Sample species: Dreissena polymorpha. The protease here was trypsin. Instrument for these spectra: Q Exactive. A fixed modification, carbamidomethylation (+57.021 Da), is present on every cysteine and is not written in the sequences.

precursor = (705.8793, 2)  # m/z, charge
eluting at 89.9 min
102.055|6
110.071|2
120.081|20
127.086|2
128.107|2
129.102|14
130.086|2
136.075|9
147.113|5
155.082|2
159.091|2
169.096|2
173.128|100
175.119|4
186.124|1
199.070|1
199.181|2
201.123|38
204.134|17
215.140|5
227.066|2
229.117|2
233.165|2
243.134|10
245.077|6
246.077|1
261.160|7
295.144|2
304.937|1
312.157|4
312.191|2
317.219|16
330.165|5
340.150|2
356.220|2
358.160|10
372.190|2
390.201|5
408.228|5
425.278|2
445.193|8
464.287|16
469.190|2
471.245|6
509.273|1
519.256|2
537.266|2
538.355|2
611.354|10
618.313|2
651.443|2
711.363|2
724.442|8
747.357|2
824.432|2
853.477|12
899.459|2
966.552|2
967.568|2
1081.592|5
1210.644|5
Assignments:
147.113 y1
204.134 y2
317.219 y3
464.287 y4
611.354 y5
724.442 y6
853.477 y7
1081.592 y9
1210.644 y10
201.123 b2
330.165 b3
445.193 b4
129.102 y1-H2O
130.086 y1-NH3
186.124 y2-H2O
312.157 b3-H2O
173.128 a2
215.140 internal LE-CO
227.066 internal ED-H2O
229.117 internal DI
233.165 internal LF-CO
243.134 internal LE
245.077 internal ED
261.160 internal LF
295.144 internal FF
340.150 internal LED-H2O
356.220 internal IEL
358.160 internal LED
372.190 internal ELF-H2O
390.201 internal ELF
408.228 internal LFF
471.245 internal LEDI
102.055 Imm-E
120.081 Imm-F
Possible sequences:
* SLEDIELFFLGK [99%]
Monoisotopic mass: 1409.7442 Da
Mass error: -0.1 ppm
Cleavages seen: 10 of 11
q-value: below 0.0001
Organism: Dreissena polymorpha
Measured neutral mass: 1409.744 Da
Residues the ladder does not order: S1-L2